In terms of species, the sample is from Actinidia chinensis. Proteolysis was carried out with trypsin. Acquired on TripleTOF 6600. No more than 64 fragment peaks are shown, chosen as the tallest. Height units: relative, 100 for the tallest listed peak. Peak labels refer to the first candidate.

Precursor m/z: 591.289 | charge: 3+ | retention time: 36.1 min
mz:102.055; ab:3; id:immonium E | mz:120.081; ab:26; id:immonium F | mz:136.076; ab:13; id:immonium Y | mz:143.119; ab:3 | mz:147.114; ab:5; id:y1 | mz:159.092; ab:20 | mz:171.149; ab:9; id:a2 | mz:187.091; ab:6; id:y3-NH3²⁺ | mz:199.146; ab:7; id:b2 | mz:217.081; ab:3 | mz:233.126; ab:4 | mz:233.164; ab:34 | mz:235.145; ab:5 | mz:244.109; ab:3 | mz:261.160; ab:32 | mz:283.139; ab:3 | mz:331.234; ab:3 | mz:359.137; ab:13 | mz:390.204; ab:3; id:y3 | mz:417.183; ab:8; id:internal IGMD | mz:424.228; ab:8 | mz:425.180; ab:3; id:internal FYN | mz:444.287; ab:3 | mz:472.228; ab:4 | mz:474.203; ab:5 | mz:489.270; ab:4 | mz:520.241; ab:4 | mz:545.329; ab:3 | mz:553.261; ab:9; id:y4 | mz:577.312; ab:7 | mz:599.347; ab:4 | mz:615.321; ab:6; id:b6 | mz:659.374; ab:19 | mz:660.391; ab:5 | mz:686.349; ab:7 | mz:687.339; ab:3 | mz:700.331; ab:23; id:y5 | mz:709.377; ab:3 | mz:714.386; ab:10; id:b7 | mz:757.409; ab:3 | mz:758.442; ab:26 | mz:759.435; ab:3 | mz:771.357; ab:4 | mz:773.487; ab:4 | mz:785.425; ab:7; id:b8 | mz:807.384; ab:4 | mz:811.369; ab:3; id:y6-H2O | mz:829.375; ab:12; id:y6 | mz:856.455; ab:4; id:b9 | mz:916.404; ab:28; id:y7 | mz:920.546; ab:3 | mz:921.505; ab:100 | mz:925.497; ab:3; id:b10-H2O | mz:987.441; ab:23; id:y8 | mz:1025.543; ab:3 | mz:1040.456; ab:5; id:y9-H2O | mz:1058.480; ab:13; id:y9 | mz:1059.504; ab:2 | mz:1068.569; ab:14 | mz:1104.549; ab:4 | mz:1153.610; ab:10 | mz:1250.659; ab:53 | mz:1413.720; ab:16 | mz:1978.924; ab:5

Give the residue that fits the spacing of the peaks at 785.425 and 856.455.
A gap of 71.030 fits alanine (A), residue mass 71.037.

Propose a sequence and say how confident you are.
VVIGMDVAASEFYNEK
Reliability: 99%